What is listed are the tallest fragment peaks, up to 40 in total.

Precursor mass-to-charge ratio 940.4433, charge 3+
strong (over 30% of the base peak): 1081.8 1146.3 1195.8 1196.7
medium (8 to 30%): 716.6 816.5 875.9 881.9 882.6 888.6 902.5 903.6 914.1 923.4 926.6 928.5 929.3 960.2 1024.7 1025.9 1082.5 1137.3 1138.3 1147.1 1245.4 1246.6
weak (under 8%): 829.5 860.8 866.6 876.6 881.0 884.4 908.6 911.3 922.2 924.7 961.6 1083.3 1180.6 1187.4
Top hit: ASTAVVENEDGDTVGM(ox)VSVLSDITHEK (fairly confident)
Molecular formula: C116H191N31O48S
Bonds covered: 10 of 26
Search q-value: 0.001
Measured neutral mass: 2818.308 Da
Stretches of unproven order: A1-A4, G11-D12, T13-V14, G15-L20, S21-K27
Annotated peaks:
  716.6 y13++
  816.5 y15++
  829.5 y7
  881.0 b18-H2O++
  884.4 b9-NH3
  902.5 y17++
  960.2 y18++
  1024.7 y19++
  1081.8 y20++
  1146.3 y21++
  1195.8 y22++
  1245.4 y23++

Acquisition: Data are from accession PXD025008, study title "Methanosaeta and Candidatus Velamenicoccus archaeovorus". Sample details: run type: fraction series; organism: Methanosaeta and Candidatus Velamenicoccus archaeovorus (enrichment culture); material: cells; medium: methanogenic medium with limonene as carbon source; fraction: gel slice 01. Peptides were generated by digestion with trypsin. Spectra were acquired by CID fragmentation; the instrument was LTQ Orbitrap Velos. Fragment masses are of low resolution, good to about 0.5 m/z.